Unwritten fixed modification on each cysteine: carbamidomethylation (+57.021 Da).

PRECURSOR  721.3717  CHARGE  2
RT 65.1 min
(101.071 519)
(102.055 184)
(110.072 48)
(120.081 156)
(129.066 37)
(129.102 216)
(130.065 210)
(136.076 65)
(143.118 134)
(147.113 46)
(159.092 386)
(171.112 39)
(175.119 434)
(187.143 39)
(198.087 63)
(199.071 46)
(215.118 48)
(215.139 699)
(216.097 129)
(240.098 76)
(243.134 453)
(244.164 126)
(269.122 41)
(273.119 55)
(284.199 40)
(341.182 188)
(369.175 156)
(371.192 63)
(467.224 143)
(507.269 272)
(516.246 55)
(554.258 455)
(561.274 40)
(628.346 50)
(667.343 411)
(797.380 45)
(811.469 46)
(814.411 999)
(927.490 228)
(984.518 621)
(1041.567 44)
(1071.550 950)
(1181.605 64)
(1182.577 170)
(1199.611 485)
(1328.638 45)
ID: LEQSGIFLSYER (confidence 0.99)
Theoretical neutral mass: 1440.7249 Da
Precursor mass error: +2.7 ppm
Backbone bonds with an ion: 9 of 11
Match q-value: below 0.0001
Protein match: Lrp/AsnC family transcriptional regulator (NMQ05_09290, A0ACD4B146)
Precursor neutral mass: 1440.729 Da
Peak identities:
y6: 814.411
y9: 1071.550
a2: 215.139
y8: 984.518
Q immonium: 101.071
y10: 1199.611
y4: 554.258
b2: 243.134
y1: 175.119
y5: 667.343
y7: 927.490
E immonium: 102.055
y10-17: 1182.577
F immonium: 120.081
y3: 467.224
int GI-28: 143.118
int QS: 216.097
Y immonium: 136.076
y10-18: 1181.605
int QS-18: 198.087
b3: 371.192
int QSG: 273.119
y6-17: 797.380
int GI: 171.112

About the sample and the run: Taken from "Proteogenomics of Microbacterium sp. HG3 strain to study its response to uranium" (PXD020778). Source species: Microbacterium sp. Experimental condition: strain: HG3. The digesting enzyme was trypsin. Spectrometer: Q Exactive HF.